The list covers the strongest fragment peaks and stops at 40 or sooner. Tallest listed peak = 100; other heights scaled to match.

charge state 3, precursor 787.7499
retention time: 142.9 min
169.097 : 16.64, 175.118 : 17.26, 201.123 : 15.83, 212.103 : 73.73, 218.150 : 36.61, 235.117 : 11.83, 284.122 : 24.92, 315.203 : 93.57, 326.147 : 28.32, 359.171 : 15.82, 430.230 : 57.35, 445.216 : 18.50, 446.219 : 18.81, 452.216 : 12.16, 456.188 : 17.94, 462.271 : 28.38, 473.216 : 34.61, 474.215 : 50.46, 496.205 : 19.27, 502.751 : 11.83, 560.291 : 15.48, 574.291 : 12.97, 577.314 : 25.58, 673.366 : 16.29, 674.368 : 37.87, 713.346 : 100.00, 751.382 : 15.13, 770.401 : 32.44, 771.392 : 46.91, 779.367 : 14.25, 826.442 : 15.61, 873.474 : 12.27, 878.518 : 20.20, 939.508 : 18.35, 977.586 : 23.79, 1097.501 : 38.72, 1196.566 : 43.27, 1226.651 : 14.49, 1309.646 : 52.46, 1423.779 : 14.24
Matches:
1. GELFPHSDVDVLLLLPGEPDAK (fairly confident)
Mods: none | Formula: C108H169N25O34 | Calculated monoisotopic mass: 2360.2264 Da | Precursor mass error: +0.6 ppm | Explained intensity: 37% | Organism: Cupriavidus metallidurans | Observed mass: 2360.228 Da
Assigned peaks: 713.346 [y7] | 430.230 [y4] | 1309.646 [b12] | 1196.566 [b11] | 1097.501 [b10] | 218.150 [y2] | 284.122 [int. PGE] | 496.205 [int. PGEPD] | 939.508 [y9] | 201.123 [y2-NH3] | 826.442 [y8] | 873.474 [b16 2+]

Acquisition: Taxonomy: Cupriavidus metallidurans CH34. Digestion: trypsin. Mass spectrometer Orbitrap Exploris 480, fragmentation HCD.